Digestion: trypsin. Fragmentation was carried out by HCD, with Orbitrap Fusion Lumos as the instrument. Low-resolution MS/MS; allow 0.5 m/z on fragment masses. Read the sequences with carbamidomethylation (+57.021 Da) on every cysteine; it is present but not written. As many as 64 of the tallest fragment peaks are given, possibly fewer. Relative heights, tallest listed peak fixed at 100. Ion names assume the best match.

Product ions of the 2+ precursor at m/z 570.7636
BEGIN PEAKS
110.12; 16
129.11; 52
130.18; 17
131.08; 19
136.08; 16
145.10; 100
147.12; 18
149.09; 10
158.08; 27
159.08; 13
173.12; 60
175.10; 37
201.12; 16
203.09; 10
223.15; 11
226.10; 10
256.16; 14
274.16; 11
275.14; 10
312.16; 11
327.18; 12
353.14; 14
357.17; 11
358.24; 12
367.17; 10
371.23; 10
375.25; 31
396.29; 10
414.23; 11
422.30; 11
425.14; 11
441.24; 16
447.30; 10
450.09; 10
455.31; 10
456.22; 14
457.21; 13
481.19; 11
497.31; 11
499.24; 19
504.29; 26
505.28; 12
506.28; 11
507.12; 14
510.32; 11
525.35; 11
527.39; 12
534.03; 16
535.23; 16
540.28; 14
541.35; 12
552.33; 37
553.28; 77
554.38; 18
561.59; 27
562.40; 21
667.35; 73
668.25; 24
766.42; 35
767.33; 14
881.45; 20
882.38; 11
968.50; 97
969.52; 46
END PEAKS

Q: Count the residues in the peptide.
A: 10 residues.

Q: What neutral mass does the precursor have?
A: The expression (m/z − 1.00728) × 2 evaluates to 1139.513 Da.

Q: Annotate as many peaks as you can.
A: 175.10 (y1) | 375.25 (y3) | 504.29 (y4) | 667.35 (y5) | 766.42 (y6) | 881.45 (y7) | 441.24 (y7^2) | 968.50 (y8) | 173.12 (b2) | 358.24 (y3-NH3) | 357.17 (b4-H2O) | 456.22 (b5-H2O) | 145.10 (a2) | 136.08 (immonium Y) | 505.28 (y4 13C) | 668.25 (y5 13C) | 767.33 (y6 13C) | 882.38 (y7 13C) | 969.52 (y8 13C)

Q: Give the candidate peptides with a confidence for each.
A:
* TASDVYEAER (confidence 0.99)

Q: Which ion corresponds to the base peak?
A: The signal at m/z 145.10 corresponds to a2, namely the first 2 residues (TA), charge 1+, minus CO.